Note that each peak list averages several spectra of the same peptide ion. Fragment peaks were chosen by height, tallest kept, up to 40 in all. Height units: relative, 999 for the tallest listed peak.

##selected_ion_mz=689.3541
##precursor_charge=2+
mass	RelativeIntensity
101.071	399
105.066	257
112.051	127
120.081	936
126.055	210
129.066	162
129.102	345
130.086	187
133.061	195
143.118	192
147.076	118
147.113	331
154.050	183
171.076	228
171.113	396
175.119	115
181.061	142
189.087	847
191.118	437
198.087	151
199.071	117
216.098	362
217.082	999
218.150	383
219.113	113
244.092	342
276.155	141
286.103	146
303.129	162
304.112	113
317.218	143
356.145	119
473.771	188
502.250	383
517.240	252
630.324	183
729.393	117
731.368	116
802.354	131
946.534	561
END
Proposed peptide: SESQPQQYLVAK - 0.99
Molecular formula: C60H96N16O21
Theoretical neutral mass: 1376.6936 Da
Peak annotations: imm Q = 101.071 | y1-H2O = 129.102 | y1-NH3 = 130.086 | y1 = 147.113 | a2 = 189.087 | b2-H2O = 199.071 | b2 = 217.082 | y2 = 218.150 | b3-H2O = 286.103 | b3 = 304.112 | y3 = 317.218 | y8(2+) = 473.771 | internal-PQQY = 517.240 | internal-PQQYL = 630.324 | internal-PQQYLV = 729.393 | y8 = 946.534

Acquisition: The sample was prepared from Escherichia coli. The fragmentation method was HCD.